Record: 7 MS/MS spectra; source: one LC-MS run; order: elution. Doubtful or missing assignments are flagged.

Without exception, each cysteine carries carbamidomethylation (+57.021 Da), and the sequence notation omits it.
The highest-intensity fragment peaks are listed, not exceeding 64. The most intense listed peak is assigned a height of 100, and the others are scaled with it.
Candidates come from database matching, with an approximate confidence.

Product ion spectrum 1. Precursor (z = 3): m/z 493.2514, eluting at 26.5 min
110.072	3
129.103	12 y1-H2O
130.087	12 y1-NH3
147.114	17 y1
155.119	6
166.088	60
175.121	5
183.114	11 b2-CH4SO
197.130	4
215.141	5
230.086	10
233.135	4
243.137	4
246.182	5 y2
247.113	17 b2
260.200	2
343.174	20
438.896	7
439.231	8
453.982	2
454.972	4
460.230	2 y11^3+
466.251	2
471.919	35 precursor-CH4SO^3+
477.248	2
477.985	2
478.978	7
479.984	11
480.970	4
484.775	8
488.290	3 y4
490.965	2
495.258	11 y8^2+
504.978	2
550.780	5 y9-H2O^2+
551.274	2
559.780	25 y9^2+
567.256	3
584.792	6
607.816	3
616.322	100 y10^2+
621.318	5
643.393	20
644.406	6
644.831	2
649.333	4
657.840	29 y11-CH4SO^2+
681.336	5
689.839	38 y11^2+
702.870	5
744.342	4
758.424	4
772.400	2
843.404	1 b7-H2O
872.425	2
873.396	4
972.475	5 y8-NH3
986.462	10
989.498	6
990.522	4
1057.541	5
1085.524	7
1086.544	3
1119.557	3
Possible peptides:
* VM(ox)LESEREQNVK (0.99)
Modified residues: oxidation on M2
Calculated monoisotopic mass: 1476.7242 Da
Matched intensity: 53%
Source protein: Transport and Golgi organization protein 1 homolog (MIA3, Q5JRA6)

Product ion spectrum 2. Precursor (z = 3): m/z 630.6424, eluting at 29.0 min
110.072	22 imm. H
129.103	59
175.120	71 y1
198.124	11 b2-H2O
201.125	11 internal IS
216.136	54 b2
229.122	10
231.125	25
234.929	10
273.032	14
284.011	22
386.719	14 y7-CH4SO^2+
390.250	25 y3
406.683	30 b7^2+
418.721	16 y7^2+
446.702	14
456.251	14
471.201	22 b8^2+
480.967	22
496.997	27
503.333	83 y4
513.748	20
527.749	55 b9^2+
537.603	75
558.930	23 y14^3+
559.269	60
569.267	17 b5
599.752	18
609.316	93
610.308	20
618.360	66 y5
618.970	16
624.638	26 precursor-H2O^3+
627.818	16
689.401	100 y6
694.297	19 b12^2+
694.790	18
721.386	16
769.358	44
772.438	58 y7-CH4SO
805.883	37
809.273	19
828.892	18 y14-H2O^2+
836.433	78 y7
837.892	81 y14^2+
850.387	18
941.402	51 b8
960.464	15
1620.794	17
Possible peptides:
* SKHSEQDELM(ox)ADISKR (0.99)
Modified residues: oxidation on M10
Calculated monoisotopic mass: 1888.8949 Da
Matched intensity: 57%
Source protein: Melanoma inhibitory activity protein 2 (MIA2, Q96PC5)

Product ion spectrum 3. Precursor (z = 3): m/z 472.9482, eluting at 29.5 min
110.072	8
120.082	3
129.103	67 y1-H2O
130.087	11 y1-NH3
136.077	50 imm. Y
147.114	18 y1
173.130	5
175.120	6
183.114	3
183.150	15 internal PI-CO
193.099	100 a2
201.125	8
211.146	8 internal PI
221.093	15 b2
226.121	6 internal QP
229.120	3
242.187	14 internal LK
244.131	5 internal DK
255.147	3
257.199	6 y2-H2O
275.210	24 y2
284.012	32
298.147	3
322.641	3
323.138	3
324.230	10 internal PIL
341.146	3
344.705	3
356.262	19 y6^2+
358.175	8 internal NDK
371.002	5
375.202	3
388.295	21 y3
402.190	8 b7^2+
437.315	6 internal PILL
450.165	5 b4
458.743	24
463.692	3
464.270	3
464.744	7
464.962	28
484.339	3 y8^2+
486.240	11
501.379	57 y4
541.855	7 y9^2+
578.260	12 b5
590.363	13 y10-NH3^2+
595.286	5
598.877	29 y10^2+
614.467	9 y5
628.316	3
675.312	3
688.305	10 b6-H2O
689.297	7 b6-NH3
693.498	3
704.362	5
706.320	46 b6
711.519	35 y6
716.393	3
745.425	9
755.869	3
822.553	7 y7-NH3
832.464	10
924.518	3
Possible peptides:
* GYNDKQPILLKK (0.99)
Modified residues: none
Calculated monoisotopic mass: 1415.8136 Da
Matched intensity: 75%
Source protein: Insulin-degrading enzyme (IDE, P14735)

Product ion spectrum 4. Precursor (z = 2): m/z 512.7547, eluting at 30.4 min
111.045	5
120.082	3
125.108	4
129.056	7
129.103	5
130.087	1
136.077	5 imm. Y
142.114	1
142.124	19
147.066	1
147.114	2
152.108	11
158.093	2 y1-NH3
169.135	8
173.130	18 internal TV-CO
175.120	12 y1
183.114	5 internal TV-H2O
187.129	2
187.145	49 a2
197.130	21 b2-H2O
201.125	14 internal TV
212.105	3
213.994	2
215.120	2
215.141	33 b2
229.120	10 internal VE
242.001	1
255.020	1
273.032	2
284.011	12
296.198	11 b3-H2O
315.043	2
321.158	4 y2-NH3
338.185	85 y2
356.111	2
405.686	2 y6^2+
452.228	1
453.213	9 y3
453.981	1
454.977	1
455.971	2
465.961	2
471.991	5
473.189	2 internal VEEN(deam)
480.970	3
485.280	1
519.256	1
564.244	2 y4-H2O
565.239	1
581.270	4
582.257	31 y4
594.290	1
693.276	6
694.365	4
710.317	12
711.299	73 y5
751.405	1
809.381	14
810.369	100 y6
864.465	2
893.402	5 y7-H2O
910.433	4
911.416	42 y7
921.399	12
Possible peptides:
* LTVEEN(deam)YR (0.99)
Modified residues: deamidation on N6
Calculated monoisotopic mass: 1023.4873 Da
Matched intensity: 75%

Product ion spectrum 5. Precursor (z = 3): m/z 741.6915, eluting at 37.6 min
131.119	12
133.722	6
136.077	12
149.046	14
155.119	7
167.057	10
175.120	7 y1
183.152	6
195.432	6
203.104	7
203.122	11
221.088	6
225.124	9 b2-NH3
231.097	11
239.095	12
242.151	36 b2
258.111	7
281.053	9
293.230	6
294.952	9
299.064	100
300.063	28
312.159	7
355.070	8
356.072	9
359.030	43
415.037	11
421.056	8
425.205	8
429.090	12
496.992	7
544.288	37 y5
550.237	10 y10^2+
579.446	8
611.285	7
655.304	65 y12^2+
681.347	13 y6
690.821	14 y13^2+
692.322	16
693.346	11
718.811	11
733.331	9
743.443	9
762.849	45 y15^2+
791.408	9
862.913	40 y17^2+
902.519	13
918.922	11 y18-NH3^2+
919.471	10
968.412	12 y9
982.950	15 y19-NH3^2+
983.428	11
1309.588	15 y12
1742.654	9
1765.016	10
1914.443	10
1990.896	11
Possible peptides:
* IQQESLGSAPLMGDDHPNASR (0.99)
Modified residues: none
Calculated monoisotopic mass: 2222.0386 Da
Matched intensity: 38%
Source protein: Transport and Golgi organization protein 1 homolog (MIA3, Q5JRA6)

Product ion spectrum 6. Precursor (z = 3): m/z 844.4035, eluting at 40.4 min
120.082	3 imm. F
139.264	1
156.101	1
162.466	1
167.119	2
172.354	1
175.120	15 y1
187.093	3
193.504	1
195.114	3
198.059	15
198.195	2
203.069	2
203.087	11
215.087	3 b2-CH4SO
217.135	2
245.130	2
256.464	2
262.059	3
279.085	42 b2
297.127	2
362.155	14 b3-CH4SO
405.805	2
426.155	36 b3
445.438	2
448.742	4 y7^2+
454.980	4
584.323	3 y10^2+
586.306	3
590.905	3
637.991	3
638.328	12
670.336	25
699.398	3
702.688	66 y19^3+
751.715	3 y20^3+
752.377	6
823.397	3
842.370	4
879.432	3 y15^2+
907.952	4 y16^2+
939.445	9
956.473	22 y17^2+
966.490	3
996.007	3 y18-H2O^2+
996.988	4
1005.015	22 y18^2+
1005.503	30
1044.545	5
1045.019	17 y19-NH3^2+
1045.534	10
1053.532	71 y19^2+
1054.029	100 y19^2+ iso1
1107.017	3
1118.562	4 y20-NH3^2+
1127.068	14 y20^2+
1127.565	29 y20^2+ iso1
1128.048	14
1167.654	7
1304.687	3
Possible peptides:
* MM(ox)FPPPGQSYPDSALPPQRQDR (0.60)
* M(ox)MFPPPGQSYPDSALPPQRQDR (0.30)

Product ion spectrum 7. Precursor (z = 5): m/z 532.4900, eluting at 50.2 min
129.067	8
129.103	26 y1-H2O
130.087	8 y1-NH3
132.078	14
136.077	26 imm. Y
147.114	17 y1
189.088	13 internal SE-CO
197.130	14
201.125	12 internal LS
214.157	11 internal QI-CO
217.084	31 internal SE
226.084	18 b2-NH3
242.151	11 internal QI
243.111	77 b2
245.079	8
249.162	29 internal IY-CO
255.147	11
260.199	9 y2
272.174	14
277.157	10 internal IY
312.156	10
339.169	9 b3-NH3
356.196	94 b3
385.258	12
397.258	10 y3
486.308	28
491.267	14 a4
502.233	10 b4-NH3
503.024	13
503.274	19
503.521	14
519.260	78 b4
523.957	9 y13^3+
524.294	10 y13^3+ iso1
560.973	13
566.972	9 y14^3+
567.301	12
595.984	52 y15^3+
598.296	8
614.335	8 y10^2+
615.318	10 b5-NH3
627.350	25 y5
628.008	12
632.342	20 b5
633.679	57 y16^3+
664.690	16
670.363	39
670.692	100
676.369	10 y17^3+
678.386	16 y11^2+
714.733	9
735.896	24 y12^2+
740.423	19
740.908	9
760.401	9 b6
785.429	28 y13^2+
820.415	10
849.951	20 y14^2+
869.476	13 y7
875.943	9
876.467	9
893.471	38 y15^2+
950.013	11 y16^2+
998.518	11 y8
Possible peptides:
* NQIYIQLSEVDKTKEELTEHIK (0.99)
Modified residues: none
Calculated monoisotopic mass: 2657.3912 Da
Matched intensity: 68%

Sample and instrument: The sample was obtained from Homo sapiens. Peptides were produced with trypsin as the protease. The experiment used HCD for fragmentation.